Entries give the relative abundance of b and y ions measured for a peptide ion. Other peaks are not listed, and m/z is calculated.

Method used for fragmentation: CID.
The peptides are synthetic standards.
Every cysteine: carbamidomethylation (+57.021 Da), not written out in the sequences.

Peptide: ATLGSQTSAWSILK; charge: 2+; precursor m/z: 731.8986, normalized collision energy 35
260.1969=90 = y_2,
343.1976=40 = b_4,
373.2809=60 = y_3,
402.7343=10 = y_7^2+,
430.2296=50 = b_5,
460.3130=350 = y_4,
517.2875=30 = y_9^2+,
558.2882=100 = b_6,
560.8035=30 = y_10^2+,
589.3142=40 = y_11^2+,
646.3923=999 = y_5,
659.3359=130 = b_7,
696.3801=130 = y_13^2+,
717.4294=250 = y_6,
746.3679=30 = b_8,
804.4614=380 = y_7,
817.4050=80 = b_9,
905.5091=480 = y_8,
1003.4843=160 = b_10,
1033.5676=210 = y_9,
1090.5164=40 = b_11,
1120.5997=210 = y_10,
1177.6212=370 = y_11,
1203.6005=40 = b_12,
1290.7052=50 = y_12,
1316.6844=80 = b_13

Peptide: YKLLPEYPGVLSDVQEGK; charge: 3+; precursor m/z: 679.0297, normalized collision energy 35
204.1343=20 = y_2,
292.1656=20 = b_2,
333.1768=40 = y_3,
381.6851=20 = y_7^2+,
405.2496=20 = b_3,
438.2271=110 = y_8^2+,
454.2498=60 = b_7^2+,
461.2354=70 = y_4,
487.7613=30 = y_9^2+,
502.7762=20 = b_8^2+,
518.3337=480 = b_4,
531.2869=20 = b_9^2+,
560.3038=110 = y_5,
564.7984=649 = y_11^2+,
580.8212=320 = b_10^2+,
615.3865=50 = b_5,
637.3632=589 = b_11^2+,
646.3301=80 = y_12^2+,
675.3308=10 = y_6,
710.8514=10 = y_13^2+,
738.3926=110 = b_13^2+,
744.4291=60 = b_6,
759.3777=999 = y_14^2+,
762.3629=539 = y_7,
787.9269=110 = b_14^2+,
815.9198=20 = y_15^2+,
851.9562=140 = b_15^2+,
872.4618=50 = y_16^2+,
875.4469=330 = y_8,
907.4924=330 = b_7,
916.4775=140 = b_16^2+,
944.9882=30 = b_17^2+,
974.5153=20 = y_9,
1031.5367=40 = y_10,
1061.5667=20 = b_9,
1128.5895=60 = y_11,
1160.6350=90 = b_10,
1273.7191=10 = b_11

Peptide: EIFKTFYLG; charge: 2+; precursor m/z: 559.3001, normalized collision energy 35
189.1234=428 = y_2,
243.1339=333 = b_2,
259.6523=190 = b_4^2+,
352.1867=476 = y_3,
390.2024=95 = b_3,
438.2367=380 = y_7^2+,
465.2420=333 = b_7^2+,
494.7787=285 = y_8^2+,
499.2551=428 = y_4,
518.2973=238 = b_4,
521.7841=999 = b_8^2+,
600.3028=619 = y_5,
728.3978=285 = y_6,
766.4134=143 = b_6,
875.4662=714 = y_7,
929.4767=476 = b_7,
988.5502=95 = y_8

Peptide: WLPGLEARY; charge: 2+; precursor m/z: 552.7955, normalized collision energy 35
182.0812=30 = y_1,
300.1707=290 = b_2,
397.2234=20 = b_3,
403.2138=999 = y_7^2+,
409.2194=30 = y_3,
454.2449=10 = b_4,
459.7558=10 = y_8^2+,
462.2585=120 = b_8^2+,
538.2620=40 = y_4,
567.3289=20 = b_5,
651.3461=20 = y_5,
696.3715=20 = b_6,
708.3675=30 = y_6,
805.4203=989 = y_7,
923.5098=40 = b_8

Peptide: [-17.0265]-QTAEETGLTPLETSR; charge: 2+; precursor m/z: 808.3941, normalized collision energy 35
262.1510=10 = y_2,
284.1241=20 = b_3,
363.1987=90 = y_3,
402.2165=20 = y_7^2+,
413.1667=70 = b_4,
458.7585=20 = y_8^2+,
492.2412=70 = y_4,
537.7931=30 = y_10^2+,
542.2093=60 = b_5,
602.3144=40 = y_11^2+,
605.3253=30 = y_5,
643.2570=190 = b_6,
666.8357=60 = y_12^2+,
700.2784=160 = b_7,
702.3781=999 = y_6,
752.8781=90 = y_14^2+,
803.4258=110 = y_7,
813.3625=160 = b_8,
914.4102=749 = b_9,
916.5098=110 = y_8,
973.5313=200 = y_9,
1011.4630=10 = b_10,
1074.5790=110 = y_10,
1124.5470=40 = b_11,
1203.6216=30 = y_11,
1253.5896=60 = b_12,
1354.6372=30 = b_13,
1441.6693=30 = b_14

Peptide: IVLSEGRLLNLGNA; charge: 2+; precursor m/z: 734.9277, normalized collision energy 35
213.1598=20 = b_2,
261.1194=100 = y_3,
326.2438=40 = b_3,
374.2034=240 = y_4,
413.2758=30 = b_4,
435.7614=10 = y_8^2+,
488.2463=470 = y_5,
491.3082=20 = b_9^2+,
528.7935=20 = y_10^2+,
542.3184=60 = b_5,
548.3297=140 = b_10^2+,
572.3094=40 = y_11^2+,
599.3399=20 = b_6,
601.3304=150 = y_6,
604.8717=330 = b_11^2+,
628.8515=370 = y_12^2+,
633.3824=140 = b_12^2+,
678.3857=60 = y_13^2+,
690.4039=829 = b_13^2+,
714.4145=130 = y_7,
755.4410=120 = b_7,
868.5251=170 = b_8,
870.5156=60 = y_8,
927.5370=210 = y_9,
981.6091=999 = b_9,
1056.5796=80 = y_10,
1095.6521=519 = b_10,
1143.6117=170 = y_11,
1208.7361=519 = b_11,
1256.6957=80 = y_12,
1265.7576=130 = b_12

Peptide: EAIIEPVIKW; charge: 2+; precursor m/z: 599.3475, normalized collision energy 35
205.0972=50 = y_1,
333.1921=150 = y_2,
442.7657=60 = y_7^2+,
446.2762=40 = y_3,
497.3026=50 = b_9^2+,
534.8262=10 = y_9^2+,
545.3446=20 = y_4,
556.2977=130 = b_5,
642.3973=999 = y_5,
752.4189=30 = b_7,
865.5029=80 = b_8,
993.5979=50 = b_9

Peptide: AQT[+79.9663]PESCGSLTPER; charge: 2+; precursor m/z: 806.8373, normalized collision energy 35
304.1616=30 = y_2,
380.2034=10 = y_7^2+,
381.1170=250 = b_3,
401.2143=999 = y_3,
460.2187=10 = y_8^2+,
478.1697=30 = b_4,
502.2620=579 = y_4,
503.7347=50 = y_9^2+,
568.2560=20 = y_10^2+,
607.2123=120 = b_5,
615.3461=160 = y_5,
616.7824=200 = y_11^2+,
694.2444=20 = b_6,
702.3781=70 = y_6,
707.2894=140 = y_12^2+,
759.3995=300 = y_7,
771.3187=110 = y_13^2+,
911.2964=10 = b_8,
919.4302=180 = y_8,
998.3285=30 = b_9,
1006.4622=230 = y_9,
1111.4126=110 = b_10,
1135.5048=30 = y_10,
1212.4602=170 = b_11,
1232.5576=759 = y_11,
1413.5715=70 = y_12,
1438.5555=30 = b_13

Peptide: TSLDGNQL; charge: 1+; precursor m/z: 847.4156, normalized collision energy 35
260.1605=35 = y_2,
302.1711=23 = b_3,
374.2034=58 = y_3,
417.1980=70 = b_4,
431.2249=105 = y_4,
474.2195=12 = b_5,
546.2518=337 = y_5,
588.2624=360 = b_6,
659.3359=767 = y_6,
716.3210=999 = b_7,
746.3679=70 = y_7